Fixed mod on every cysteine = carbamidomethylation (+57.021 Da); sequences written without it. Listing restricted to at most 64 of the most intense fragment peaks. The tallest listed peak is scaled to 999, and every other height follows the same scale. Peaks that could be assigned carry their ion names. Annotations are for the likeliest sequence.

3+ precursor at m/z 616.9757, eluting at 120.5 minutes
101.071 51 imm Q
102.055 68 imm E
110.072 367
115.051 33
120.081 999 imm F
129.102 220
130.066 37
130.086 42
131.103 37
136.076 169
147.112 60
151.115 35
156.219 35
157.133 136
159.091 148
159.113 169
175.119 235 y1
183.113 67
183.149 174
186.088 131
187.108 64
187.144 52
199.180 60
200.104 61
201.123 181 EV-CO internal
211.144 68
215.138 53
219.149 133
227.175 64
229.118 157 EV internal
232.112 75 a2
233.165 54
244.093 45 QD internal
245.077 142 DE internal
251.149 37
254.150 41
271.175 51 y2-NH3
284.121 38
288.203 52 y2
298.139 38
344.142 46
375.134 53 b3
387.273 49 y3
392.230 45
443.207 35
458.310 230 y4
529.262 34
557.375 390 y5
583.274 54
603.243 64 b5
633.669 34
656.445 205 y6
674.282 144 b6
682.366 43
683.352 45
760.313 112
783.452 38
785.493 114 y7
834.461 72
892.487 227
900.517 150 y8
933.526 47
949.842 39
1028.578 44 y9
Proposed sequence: CVDEVAFQDEVVAVLR
Reliability: almost certain
Mods: only the fixed ones; Precursor mass error: -1.9 ppm; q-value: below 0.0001; Source protein: Replication factor C subunit 4 (Rfc4, Q99J62); Protein positions: 48-63; Observed mass: 1847.905 Da

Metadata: The sample was taken from Mus musculus. Recorded for this sample: strain: E14 embryonic stem cells; material: nuclear extract; genotype: endogenous N-terminal FLAG-HA-tagged Kat6b; treatment: FLAG affinity purification, bait KAT6B; extract: anti-FLAG pull-down eluate, in-gel trypsin digest. The sample was digested using trypsin. Setup: Orbitrap Fusion Lumos, HCD.